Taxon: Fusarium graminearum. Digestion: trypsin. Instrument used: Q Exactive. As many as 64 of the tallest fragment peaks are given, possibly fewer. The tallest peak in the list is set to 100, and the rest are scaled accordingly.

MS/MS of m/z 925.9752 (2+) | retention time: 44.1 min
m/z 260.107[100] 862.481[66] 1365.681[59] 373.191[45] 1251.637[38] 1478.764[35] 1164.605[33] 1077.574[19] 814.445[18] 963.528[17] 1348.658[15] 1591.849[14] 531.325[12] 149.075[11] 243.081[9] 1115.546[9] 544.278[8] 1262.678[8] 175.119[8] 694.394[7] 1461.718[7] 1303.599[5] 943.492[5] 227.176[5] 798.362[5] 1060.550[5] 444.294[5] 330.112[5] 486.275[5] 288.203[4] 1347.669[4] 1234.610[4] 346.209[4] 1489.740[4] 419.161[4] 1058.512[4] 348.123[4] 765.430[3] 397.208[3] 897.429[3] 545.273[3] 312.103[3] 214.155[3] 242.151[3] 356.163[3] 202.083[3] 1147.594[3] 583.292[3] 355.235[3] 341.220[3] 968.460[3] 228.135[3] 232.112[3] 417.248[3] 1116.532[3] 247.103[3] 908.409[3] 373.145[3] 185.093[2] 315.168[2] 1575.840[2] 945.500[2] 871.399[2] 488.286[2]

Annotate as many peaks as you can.
175.12 y1 +R | 288.20 y2 +I | 444.29 y4 +GV | 531.33 y5 +S | 694.39 y6 +Y | 765.43 y7 +A | 862.48 y8 +P | 963.53 y9 +T | 1077.57 y10 +N | 1164.61 y11 +S | 1251.64 y12 +S | 1365.68 y13 +N | 1478.76 y14 +L | 1591.85 y15 +I | 260.11 b2 +MQ | 373.19 b3 +I | 486.28 b4 +L | 1060.55 y10-NH3 | 1234.61 y12-NH3 | 1347.67 y13-H2O | 1348.66 y13-NH3 | 243.08 b2-NH3 | 356.16 b3-NH3 | 583.29 b5-NH3 | 871.40 b8-NH3 | 1303.60 b12-NH3 | 232.11 a2 | 202.08 int. NS | 214.16 int. QI-CO | 227.18 int. IL | 228.14 int. LN | 242.15 int. QI | 315.17 int. LNS | 341.22 int. ILN | 355.24 int. QIL

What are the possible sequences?
MQILNSSNTPAYSGVIR (prob. 99%)

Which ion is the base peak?
m/z 260.107 corresponds to b2, i.e. the first 2 residues (MQ), charge 1+.

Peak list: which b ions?
b2, b3 and b4.